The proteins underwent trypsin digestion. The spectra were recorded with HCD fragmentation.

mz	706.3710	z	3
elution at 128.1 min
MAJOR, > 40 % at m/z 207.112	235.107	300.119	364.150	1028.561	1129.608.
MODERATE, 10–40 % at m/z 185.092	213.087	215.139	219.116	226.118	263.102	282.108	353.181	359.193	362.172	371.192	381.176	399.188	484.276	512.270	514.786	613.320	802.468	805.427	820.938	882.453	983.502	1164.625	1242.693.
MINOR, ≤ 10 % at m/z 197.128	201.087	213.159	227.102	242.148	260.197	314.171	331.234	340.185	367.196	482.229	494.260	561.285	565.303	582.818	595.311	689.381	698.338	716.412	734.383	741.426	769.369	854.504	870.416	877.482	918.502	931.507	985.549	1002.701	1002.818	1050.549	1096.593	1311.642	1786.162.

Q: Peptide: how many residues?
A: Length: 19 residues.

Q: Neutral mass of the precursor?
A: The neutral mass is 2116.091 Da, from (m/z − 1.00728) × 3.

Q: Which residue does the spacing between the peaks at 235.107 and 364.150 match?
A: The spacing of 129.043 matches glutamate (E), whose residue mass is 129.043.

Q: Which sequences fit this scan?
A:
1. YAELPDSVITPELKDDAIK (99%)

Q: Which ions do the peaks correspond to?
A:
185.092,PD-28 internal
197.128,IT-18 internal
201.087,AE internal
207.112,a2
213.087,PD internal
213.159,VI internal
215.139,IT internal
227.102,PE internal
235.107,b2
260.197,y2
282.108,PDS-18 internal
300.119,PDS internal
314.171,AEL internal
331.234,y3
340.185,ELP internal
364.150,b3
399.188,PDSV internal
512.270,PDSVI internal
514.786,y9^2
561.285,y5
565.303,y10^2
613.320,PDSVIT internal
689.381,y6
698.338,PELKDD internal
802.468,y7
820.938,y15^2
877.482,y16^2
931.507,y8
1028.561,y9
1129.608,y10
1242.693,y11

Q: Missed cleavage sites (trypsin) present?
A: After K14; 1 in total.

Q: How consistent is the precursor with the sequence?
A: Error -1.3 ppm vs. calculated m/z 706.3719.